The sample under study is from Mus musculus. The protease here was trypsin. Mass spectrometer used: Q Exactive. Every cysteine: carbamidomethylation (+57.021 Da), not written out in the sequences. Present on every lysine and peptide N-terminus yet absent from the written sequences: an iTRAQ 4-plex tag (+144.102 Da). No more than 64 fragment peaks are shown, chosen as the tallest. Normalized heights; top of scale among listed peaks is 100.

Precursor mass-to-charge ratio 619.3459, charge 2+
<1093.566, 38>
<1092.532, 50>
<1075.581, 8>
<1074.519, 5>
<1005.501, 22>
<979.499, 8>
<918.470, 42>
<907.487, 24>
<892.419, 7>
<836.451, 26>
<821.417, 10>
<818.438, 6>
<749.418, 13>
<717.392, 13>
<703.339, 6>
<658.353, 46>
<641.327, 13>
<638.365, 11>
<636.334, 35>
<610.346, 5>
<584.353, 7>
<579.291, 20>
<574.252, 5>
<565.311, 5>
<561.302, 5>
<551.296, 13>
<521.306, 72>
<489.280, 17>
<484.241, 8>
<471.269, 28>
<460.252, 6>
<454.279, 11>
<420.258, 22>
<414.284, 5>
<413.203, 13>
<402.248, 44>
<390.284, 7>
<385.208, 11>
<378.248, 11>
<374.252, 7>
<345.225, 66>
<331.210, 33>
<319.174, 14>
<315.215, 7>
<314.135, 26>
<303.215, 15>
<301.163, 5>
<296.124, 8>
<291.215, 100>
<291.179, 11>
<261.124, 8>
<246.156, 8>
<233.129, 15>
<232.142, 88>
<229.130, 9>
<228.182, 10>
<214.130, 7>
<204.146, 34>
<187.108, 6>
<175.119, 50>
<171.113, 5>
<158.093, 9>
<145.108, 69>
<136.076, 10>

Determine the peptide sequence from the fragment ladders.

Precursor m/z 619.3459 at 2+ works out to 1236.677 Da neutral mass.

From a start of water plus a proton (19.018), the y ions read from the C-terminal end:
y1 291.215: +272.197 = K(+144.10)
y2 420.258: +129.043 = E
y3 521.306: +101.048 = T
y4 636.334: +115.028 = D
y5 749.418: +113.084 = L/I
y6 836.451: +87.033 = S
y7 907.487: +71.036 = A
From the end of the y ladder to the whole peptide (MH+): 330.20 = a gap, perhaps W, or S + V, after taking off the terminal +144.10

b series, N-terminal residue first, counted from a proton (1.007):
b1 232.142: +231.135 = S with the terminal +144.10
b2 331.210: +99.068 = V
b3 402.248: +71.038 = A
b4 489.280: +87.032 = S
b6 717.392: +228.112 = a gap, perhaps D + L/I, or E + V, or M + P
b7 818.438: +101.046 = T
From the last b ion to the whole peptide (MH+ - H2O): 401.24 = a gap, perhaps E + K(+144.10)

With a calculated mass of 1236.681 Da, SVASIDTEK is the matched peptide. Telling L from I takes more than these masses.

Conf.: confident, 99%
Explained peaks: 291.215 -> y1, 232.142 -> b1, 521.306 -> y3, 145.108 -> tag ion, 402.248 -> b3, 636.334 -> y4, 204.146 -> a1, 331.210 -> b2, 471.269 -> b4-H2O, 836.451 -> y6, 907.487 -> y7, 420.258 -> y2, 489.280 -> b4, 303.215 -> a2, 717.392 -> b6, 749.418 -> y5, 584.353 -> b5-H2O, 374.252 -> a3, 818.438 -> b7, 610.346 -> prec-H2O++, 171.113 -> int VA